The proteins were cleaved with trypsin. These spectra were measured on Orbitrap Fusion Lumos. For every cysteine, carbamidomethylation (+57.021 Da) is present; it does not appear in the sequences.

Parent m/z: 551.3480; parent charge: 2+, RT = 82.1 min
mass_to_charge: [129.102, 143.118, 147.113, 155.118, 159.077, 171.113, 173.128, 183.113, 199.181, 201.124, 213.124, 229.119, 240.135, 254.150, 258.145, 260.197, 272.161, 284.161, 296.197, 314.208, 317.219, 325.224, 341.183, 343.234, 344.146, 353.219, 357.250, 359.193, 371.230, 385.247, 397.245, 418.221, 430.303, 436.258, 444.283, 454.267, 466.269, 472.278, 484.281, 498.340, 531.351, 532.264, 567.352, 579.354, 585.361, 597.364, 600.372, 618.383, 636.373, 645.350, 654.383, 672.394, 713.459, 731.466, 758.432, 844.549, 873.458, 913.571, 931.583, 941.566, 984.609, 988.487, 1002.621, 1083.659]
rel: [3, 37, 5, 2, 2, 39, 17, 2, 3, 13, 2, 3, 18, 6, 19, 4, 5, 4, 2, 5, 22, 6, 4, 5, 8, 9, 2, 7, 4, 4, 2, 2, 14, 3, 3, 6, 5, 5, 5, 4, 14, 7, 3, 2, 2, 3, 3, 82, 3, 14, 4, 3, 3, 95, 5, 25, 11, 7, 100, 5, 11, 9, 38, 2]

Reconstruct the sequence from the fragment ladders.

With m/z 551.3480 and charge 2+, the precursor has a neutral mass of 1100.681 Da.

Starting from water plus a proton (19.018), the y series reads from the C-terminus:
y1 147.113: +128.095 = K
y2 260.197: +113.084 = L/I
y 844.549: +584.352 = residues not identified by this step
y 931.583: +87.034 = S
Interval from the last y ion to the full peptide (MH+): 170.11 = a gap that may be A + V, or G + L/I (this step gives no order)

Stepping through the b ions from the N-terminus, beginning from a proton (1.007):
b2 171.113: +170.106 = a gap that may be A + V, or G + L/I (this step gives no order)
b3 258.145: +87.032 = S
b4 359.193: +101.048 = T
b5 472.278: +113.085 = L/I
b6 585.361: +113.083 = L/I

The complement of y 260.197 lies 257.14 from b 585.361: a gap that may be E + K, or R + T (this step gives no order)

Putting the steps together: [gap 170.106]STLL[gap 257.14]LK. This is not a full sequence. Any L could be I.

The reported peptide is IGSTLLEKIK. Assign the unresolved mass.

IG accounts for the 170.106 gap (calc. 170.106).
EK accounts for the 257.14 gap (calc. 257.138).
Total: 1100.681 Da calculated, 1100.681 Da from the precursor.

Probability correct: 98%
Peak assignments: 147.113 y1 +K | 260.197 y2 +I | 844.549 y7 | 931.583 y8 +S | 171.113 b2 +IG | 258.145 b3 +S | 359.193 b4 +T | 472.278 b5 +L | 585.361 b6 +L | 129.102 y1-H2O | 913.571 y8-H2O | 240.135 b3-H2O | 341.183 b4-H2O | 454.267 b5-H2O | 567.352 b6-H2O | 143.118 a2 | 444.283 a5 | 353.219 int LEK-H2O | 371.230 int LEK
Another precursor seems to contribute: LDDIINWGR [z=2] - 229.119 b2 | 344.146 b3 | 418.221 y3 | 532.264 y4 | 645.350 y5 | 758.432 y6 | 873.458 y7 | 988.487 y8